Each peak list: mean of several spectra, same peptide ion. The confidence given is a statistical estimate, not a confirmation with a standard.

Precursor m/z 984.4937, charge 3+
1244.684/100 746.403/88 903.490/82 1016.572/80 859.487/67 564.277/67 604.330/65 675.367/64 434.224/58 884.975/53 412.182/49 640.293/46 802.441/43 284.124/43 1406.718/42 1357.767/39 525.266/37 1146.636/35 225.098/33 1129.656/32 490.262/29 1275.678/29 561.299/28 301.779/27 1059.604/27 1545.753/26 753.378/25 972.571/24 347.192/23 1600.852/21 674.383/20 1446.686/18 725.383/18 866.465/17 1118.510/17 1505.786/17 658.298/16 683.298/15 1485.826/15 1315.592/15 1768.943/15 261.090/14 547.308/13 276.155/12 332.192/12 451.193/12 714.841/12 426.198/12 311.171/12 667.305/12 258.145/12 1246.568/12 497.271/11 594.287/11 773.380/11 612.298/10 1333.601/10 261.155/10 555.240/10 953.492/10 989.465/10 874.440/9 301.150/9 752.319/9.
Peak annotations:
mz,ion
276.155,y2 +EK
347.192,y3 +A
434.224,y4 +S
547.308,y5 +I
604.330,y6 +G
675.367,y7 +A
746.403,y8 +A
859.487,y9 +L
972.571,y10 +L
1059.604,y11 +S
1146.636,y12 +S
1275.678,y13 +E
1406.718,y14 +M
1505.786,y15 +V
225.098,b2 +SH
451.193,b4 +PE
564.277,b5 +I
874.440,b8 +PVN
989.465,b9 +D
1118.510,b10 +E
1246.568,b11 +Q
1333.601,b12 +S
667.305,b12++
1446.686,b13 +L
1545.753,b14 +V
773.380,b14++
258.145,y2-H2O
1600.852,y16-H2O
1315.592,b12-H2O
658.298,b12-H2O++
714.841,b13-H2O++
261.090,internal ME
311.171,internal PVN
426.198,internal PVND
555.240,internal PVNDE
683.298,internal PVNDEQ
Peptide matches: {"SHPEIPVNDEQSLVMESSLLAAGISAEK": "99%"}
Modified residues: none | Monoisotopic mass: 2950.4594 Da | Protein match: Uncharacterized protein YcfL (ycfL, P75946) | Organism: Escherichia coli | Stretches of unproven order: S1-H2, P3-E4, P6-N8, E27-K28

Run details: The specimen is from Escherichia coli. Ion dissociation was performed by HCD.